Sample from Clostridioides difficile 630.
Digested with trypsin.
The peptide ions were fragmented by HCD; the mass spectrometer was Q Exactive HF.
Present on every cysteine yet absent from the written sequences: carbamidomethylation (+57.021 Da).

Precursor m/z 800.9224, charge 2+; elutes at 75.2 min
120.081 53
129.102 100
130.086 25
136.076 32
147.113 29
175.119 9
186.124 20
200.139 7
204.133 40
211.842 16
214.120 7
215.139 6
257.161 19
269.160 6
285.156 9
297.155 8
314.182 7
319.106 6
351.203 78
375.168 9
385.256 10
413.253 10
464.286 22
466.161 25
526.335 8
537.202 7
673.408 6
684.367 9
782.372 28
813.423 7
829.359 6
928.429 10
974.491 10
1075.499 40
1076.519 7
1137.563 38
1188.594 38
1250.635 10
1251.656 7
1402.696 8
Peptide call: KANVLFDEGYIFGK, probability 99%
PTMs: none
Chemical formula: C76H113N17O21
Bond coverage: 12 of 13
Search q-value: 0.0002
From protein: cysteine-S-conjugate beta-lyase (CD630_26960, Q183D0)
Protein positions: 352-365
Taxon: Clostridioides difficile
Fragment annotation: y1-H2O 129.102, y3 351.203, imm. F 120.081, y9 1075.499, y2 204.133, b10 1137.563, y10 1188.594, imm. Y 136.076, y1 147.113, y1-NH3 130.086, y4 464.286, y2-H2O 186.124, a4 385.256, b11 1250.635, b9 974.491, b4 413.253, y8 928.429, y6 684.367, int(ANV) 285.156, b3-NH3 297.155, b5 526.335, int(NV) 214.120, b3 314.182, b2 200.139, y7 813.423, b6 673.408